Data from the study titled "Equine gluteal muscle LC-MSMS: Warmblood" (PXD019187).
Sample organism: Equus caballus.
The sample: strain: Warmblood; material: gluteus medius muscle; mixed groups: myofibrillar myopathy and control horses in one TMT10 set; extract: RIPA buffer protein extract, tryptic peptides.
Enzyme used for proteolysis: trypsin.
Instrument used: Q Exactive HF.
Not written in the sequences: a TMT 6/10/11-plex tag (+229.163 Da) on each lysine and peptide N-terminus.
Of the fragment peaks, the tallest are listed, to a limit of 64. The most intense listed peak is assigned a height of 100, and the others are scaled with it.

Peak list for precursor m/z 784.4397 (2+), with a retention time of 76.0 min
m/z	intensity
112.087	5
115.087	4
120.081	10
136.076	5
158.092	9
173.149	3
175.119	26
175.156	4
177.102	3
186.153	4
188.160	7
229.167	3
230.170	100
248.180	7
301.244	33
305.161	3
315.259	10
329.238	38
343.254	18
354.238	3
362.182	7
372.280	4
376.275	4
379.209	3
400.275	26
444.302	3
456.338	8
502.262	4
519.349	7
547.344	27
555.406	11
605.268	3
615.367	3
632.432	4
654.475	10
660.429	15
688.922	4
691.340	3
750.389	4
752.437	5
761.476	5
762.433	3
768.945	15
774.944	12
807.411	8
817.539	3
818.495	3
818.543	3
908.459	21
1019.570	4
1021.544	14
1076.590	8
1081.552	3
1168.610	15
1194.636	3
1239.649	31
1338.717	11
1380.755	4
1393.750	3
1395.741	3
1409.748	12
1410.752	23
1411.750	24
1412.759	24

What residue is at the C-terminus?
It is arginine (R).

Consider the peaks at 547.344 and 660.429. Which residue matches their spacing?
Gap of 113.085 observed, consistent with residue mass 113.084 for leucine or isoleucine (L/I).

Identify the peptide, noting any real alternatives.
VAFITGGGSGIGFR, 99%

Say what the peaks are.
y1 = 175.119; y3 = 379.209; y8 = 750.389; y9 = 807.411; y10 = 908.459; y11 = 1021.544; y12 = 1168.610; y13 = 1239.649; b1 = 329.238; b2 = 400.275; b3 = 547.344; b4 = 660.429; b5 = 761.476; b6 = 818.495; b9 = 1019.570; b10 = 1076.590; y1-NH3 = 158.092; y2-NH3 = 305.161; y3-NH3 = 362.182; a1 = 301.244; a2 = 372.280; a3 = 519.349; a4 = 632.432; immonium R-NH3 = 112.087; immonium F = 120.081; intact tag = 230.170

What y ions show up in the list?
y1, y3, y8, y9, y10, y11, y12 and y13.

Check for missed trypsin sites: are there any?
Missed cleavages: none.

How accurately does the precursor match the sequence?
The theoretical m/z is 784.4433, which gives an error of -4.6 ppm.

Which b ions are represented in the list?
b1, b2, b3, b4, b5, b6, b9 and b10.